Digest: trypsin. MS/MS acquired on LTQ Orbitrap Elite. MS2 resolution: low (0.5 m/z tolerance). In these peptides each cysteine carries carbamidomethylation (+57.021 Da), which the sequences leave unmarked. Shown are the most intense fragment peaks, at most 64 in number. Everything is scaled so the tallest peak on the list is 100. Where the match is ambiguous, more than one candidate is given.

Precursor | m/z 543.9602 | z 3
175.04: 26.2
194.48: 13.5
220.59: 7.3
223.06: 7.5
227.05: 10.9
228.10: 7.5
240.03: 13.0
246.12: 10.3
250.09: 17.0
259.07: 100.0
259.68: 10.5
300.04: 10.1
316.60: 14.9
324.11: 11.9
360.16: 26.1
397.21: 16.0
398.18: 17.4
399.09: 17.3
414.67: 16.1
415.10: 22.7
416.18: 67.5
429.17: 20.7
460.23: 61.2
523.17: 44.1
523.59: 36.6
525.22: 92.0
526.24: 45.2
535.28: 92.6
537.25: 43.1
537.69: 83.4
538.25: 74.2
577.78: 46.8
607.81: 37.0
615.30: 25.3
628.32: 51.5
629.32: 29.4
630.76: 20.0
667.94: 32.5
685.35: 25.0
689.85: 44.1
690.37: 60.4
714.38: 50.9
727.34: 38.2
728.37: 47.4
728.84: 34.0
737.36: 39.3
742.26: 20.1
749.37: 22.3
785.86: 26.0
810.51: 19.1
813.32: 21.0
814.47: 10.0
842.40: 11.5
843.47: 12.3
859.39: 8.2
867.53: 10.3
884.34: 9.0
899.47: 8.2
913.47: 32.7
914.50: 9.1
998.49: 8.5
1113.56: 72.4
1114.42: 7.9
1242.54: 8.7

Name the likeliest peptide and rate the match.
RGSDLVVTAVDEGRR, probability 99%

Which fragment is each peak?
175.04: y1, 316.60: y5(2+), 398.18: b4-18, 415.10: b8(2+), 416.18: b4, 538.25: prec-18(3+), 607.81: y11(2+), 615.30: y5-17, 628.32: b6, 727.34: b7, 728.37: b14(2+), 737.36: y14(2+), 810.51: b8-18, 899.47: b9, 998.49: b10, 1113.56: b11, 1114.42: b11+i, 1242.54: b12